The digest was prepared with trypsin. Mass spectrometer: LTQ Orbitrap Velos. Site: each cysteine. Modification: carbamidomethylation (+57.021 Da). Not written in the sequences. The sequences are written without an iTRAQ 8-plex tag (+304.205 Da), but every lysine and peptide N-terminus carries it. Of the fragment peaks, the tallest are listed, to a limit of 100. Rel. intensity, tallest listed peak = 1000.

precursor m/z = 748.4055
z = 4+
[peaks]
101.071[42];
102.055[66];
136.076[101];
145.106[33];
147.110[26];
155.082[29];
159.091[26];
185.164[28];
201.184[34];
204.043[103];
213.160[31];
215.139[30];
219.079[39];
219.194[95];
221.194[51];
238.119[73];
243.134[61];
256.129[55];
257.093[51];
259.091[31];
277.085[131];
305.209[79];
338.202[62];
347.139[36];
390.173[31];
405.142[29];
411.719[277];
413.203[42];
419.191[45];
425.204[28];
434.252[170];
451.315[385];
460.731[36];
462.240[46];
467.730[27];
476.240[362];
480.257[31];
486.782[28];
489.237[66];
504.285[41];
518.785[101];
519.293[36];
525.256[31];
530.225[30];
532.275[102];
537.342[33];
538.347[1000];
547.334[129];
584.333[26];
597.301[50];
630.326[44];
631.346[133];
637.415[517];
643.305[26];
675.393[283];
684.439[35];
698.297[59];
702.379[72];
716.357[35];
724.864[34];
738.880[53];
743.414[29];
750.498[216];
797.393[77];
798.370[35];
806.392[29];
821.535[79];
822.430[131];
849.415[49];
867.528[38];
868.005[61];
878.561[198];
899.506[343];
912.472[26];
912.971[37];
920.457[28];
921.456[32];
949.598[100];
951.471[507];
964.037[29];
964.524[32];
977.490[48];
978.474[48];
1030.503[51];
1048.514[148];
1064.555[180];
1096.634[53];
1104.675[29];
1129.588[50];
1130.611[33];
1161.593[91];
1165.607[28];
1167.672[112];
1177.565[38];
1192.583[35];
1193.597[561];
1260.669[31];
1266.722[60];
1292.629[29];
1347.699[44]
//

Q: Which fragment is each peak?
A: y1 451.315, y2 538.347, y3 637.415, y4 750.498, y5 821.535, y6 878.561, y7 949.598, y8 1096.634, y9 1167.672, y9^2+ 584.333, y10 1266.722, y15^2+ 899.506, y16^2+ 964.037, b1 434.252, b2 547.334, b3 675.393, b4 822.430, b5 951.471, b6 1064.555, b7 1193.597, a7 1165.607, PG internal 155.082, LV-CO internal 185.164, LV internal 213.160, EI-CO internal 215.139, AM[+15.9949] internal 219.079, PGT-H2O internal 238.119, EI internal 243.134, PGT internal 256.129, M[+15.9949]E internal 277.085, AM[+15.9949]AG internal 347.139, QM[+15.9949]E internal 405.142, PGTY internal 419.191, PGTYL internal 532.275, PGTYLV internal 631.346, imm. Q 101.071, imm. E 102.055, imm. Y 136.076, intact tag 305.209

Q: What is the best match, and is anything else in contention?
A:
#1 ELQM[+15.9949]EIEPGTYLVAM[+15.9949]AGALVSK | 99%

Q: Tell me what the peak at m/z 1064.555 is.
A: Assignment for m/z 1064.555: b6, i.e. the first 6 residues (ELQMEI), charge 1+.

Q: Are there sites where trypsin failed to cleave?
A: Zero.